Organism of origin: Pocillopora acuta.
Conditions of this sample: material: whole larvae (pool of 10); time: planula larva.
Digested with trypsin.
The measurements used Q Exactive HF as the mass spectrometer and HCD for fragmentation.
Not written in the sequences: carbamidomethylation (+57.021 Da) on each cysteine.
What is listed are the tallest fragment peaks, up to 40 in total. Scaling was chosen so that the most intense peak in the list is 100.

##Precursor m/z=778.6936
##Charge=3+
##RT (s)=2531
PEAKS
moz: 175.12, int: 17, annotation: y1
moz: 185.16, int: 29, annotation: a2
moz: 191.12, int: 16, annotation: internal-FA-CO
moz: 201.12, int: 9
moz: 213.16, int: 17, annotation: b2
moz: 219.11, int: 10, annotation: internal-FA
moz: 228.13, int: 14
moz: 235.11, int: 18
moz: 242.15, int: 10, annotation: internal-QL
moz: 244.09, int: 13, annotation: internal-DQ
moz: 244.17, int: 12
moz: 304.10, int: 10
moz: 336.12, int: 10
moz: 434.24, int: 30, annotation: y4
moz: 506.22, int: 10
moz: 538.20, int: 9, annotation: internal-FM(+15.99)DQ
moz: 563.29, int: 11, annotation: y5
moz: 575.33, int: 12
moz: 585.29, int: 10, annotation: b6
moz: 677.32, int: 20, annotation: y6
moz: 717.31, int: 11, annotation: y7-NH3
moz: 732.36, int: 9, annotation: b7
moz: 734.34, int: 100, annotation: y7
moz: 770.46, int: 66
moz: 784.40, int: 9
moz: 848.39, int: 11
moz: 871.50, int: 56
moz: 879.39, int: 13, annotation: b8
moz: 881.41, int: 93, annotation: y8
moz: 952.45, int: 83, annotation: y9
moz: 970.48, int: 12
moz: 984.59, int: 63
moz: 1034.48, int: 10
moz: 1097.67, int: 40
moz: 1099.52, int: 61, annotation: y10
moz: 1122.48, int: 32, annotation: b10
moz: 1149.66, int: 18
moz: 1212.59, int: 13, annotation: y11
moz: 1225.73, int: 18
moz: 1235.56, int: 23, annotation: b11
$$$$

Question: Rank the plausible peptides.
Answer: {"LVGEGEFM(+15.99)DQLFAFGNEGTTR": "99%"}

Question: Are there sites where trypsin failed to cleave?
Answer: None were missed.